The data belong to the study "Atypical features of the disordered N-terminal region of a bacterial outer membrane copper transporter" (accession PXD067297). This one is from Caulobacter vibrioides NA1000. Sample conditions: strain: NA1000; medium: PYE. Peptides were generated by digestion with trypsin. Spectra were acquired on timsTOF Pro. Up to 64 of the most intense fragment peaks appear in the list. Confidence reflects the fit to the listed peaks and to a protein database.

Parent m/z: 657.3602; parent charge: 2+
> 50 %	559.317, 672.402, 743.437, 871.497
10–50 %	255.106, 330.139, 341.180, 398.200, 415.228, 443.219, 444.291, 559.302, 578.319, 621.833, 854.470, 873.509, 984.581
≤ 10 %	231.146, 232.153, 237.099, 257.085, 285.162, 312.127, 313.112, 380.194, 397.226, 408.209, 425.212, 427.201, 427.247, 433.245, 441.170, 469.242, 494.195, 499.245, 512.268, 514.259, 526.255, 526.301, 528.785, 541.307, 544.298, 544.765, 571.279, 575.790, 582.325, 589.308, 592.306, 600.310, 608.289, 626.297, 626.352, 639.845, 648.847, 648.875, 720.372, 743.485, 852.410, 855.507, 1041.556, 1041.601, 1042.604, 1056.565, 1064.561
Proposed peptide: GTNGIQALDLVGR, probability 0.75; or GTNGIQAIDLVGR, probability 0.20
The I/L forms fit the peaks equally well.
Precursor neutral mass: 1312.706 Da
Fragment matches (top candidate): y4 444.291, y5 559.317, y6 672.402, y7 743.437, y8 871.497, y9 984.581, y10 1041.601, y11^2 578.319, b4 330.139, b5 443.219, b6 571.279, y5-18 541.307, y8-17 854.470, y8-18^2 427.247, b3-18 255.106, b4-18 312.127, b4-17 313.112, b5-18 425.212, b9-18 852.410, b11-18 1064.561, a5 415.228, prec-17^2 648.847, y10 13C 1042.604